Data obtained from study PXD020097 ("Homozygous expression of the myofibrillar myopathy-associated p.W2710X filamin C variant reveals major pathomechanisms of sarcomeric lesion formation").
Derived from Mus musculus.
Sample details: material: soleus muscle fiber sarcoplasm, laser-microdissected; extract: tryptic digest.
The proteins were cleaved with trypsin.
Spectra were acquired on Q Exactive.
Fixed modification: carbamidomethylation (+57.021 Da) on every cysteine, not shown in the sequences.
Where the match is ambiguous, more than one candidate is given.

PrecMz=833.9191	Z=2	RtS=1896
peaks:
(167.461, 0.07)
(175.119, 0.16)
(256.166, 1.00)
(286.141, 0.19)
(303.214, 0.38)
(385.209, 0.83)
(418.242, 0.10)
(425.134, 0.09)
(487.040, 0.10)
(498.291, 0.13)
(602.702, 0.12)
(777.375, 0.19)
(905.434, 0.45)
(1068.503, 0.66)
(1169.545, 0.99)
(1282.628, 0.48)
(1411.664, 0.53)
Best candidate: VK(fo)ELTYQTEEDRK
Match confidence: low, 55%
Also possible: (fo)-VKELTYQTEEDRK - very low, 35%
Fragment annotation, assuming the first: b2 (256.166) | y9 (1169.545) | b3 (385.209) | y8 (1068.503) | y11 (1411.664) | y10 (1282.628) | y7 (905.434) | y2 (303.214) | int(K(fo)E) (286.141) | y6 (777.375) | b4 (498.291) | y3 (418.242)